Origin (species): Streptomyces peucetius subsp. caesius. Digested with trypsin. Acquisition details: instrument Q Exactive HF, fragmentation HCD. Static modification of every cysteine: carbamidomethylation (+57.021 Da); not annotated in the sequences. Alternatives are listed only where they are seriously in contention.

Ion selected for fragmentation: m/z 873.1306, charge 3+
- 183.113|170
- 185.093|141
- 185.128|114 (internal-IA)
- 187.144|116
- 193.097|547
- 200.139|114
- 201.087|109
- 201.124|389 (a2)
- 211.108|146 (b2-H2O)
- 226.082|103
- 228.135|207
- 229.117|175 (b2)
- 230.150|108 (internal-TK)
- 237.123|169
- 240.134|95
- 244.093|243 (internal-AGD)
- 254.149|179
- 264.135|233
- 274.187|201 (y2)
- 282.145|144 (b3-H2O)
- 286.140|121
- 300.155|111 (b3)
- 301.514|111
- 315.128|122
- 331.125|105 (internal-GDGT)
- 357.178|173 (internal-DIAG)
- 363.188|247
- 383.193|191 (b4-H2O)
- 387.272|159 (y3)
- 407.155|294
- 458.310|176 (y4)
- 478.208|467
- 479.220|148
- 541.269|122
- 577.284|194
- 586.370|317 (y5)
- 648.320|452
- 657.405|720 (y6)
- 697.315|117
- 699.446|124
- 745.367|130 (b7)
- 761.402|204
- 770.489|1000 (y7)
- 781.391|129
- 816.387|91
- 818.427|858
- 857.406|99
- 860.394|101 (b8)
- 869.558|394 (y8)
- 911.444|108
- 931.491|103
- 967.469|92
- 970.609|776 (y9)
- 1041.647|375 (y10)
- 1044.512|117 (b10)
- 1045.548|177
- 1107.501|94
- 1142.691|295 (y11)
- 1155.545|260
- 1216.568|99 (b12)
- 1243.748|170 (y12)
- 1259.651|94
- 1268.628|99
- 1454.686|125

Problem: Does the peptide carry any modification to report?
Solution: Yes. What should be reported: deamidation on N7.

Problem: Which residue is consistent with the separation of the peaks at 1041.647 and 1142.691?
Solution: Peak-to-peak difference 101.044; matches threonine (T), residue mass 101.048.

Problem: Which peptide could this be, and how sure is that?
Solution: EVATKTN[+0.9840]DIAGDGTTTATVLAQALVR
Confidence: 0.95
Alternatives: n/a